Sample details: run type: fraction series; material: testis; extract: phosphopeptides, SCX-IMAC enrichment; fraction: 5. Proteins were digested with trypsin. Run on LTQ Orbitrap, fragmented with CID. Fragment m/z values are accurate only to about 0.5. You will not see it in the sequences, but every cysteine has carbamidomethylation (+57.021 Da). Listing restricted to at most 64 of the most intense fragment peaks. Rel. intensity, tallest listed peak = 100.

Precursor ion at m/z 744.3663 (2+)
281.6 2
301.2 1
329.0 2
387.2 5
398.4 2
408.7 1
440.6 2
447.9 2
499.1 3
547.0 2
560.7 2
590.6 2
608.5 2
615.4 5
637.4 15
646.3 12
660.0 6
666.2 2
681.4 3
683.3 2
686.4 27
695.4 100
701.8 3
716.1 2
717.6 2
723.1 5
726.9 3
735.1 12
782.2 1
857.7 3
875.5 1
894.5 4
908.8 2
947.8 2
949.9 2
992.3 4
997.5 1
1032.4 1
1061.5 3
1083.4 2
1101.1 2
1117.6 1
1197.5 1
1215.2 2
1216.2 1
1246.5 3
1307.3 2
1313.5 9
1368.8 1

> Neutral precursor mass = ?
1486.718 Da = 2 × (m/z − 1.00728).

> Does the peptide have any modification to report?
Yes, namely phosphorylation on S4 and phosphorylation on S7.

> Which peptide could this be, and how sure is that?
KLSS(+79.97)PLS(+79.97)EVIVR [0.95]

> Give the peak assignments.
387.2 → y3
615.4 → y5
695.4 → p-H3PO4(2+)
735.1 → p-H2O(2+)
894.5 → y8-H3PO4
992.3 → y8
1061.5 → y9-H3PO4
1083.4 → b9-H2O
1101.1 → b9
1246.5 → y10
1313.5 → b11